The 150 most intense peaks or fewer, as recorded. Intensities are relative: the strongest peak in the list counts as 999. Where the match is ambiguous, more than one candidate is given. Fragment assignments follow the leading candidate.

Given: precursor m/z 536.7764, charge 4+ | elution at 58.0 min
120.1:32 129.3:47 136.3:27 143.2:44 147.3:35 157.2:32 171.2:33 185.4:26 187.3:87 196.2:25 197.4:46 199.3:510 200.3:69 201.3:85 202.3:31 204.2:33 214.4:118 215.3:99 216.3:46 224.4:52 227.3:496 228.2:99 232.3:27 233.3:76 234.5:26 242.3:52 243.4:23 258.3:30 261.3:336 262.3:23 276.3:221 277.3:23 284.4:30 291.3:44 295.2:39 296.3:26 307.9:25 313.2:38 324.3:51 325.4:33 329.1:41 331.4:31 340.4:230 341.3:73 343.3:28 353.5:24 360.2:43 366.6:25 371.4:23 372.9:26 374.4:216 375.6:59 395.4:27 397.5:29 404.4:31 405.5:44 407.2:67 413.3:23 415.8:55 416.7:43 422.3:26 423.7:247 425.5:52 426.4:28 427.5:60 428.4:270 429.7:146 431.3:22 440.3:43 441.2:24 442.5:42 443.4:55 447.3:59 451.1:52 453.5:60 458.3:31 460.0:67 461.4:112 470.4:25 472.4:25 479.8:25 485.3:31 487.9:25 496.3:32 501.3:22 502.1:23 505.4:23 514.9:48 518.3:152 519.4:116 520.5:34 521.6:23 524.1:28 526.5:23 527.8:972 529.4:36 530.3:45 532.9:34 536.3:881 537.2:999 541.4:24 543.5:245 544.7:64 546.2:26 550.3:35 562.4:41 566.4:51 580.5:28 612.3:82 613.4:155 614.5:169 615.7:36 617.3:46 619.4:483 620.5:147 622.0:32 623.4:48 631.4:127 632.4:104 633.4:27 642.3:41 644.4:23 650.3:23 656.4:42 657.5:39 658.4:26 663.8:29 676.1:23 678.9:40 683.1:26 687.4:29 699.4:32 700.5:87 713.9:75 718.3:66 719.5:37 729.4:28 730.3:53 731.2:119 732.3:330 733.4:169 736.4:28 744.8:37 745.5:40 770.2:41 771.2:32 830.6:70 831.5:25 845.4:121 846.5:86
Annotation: y4 428.4, y5 543.5, y6 656.4, b4 431.3, b5 546.2, b6 617.3, b7 718.3, a5 518.3, b7 M+1 719.5
Putative peptide: KAC(cam)ADATLSQITNNIDPVGR, 99%
Calculated mass: 2143.0692 Da
Error: +3.4 ppm
Protein match: Guanine nucleotide-binding protein G(I)/G(S)/G(T) subunit beta-1 (Gnb1, P62874)
Location: 23-42

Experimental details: The material is from Mus musculus. Sample conditions: material: retina; genotype: RhoP23H/WT heterozygous; health: retinitis pigmentosa model (autosomal dominant). Digest: trypsin. Acquired on Orbitrap Fusion Lumos with HCD. Expect fragment mass errors of up to 0.5 m/z.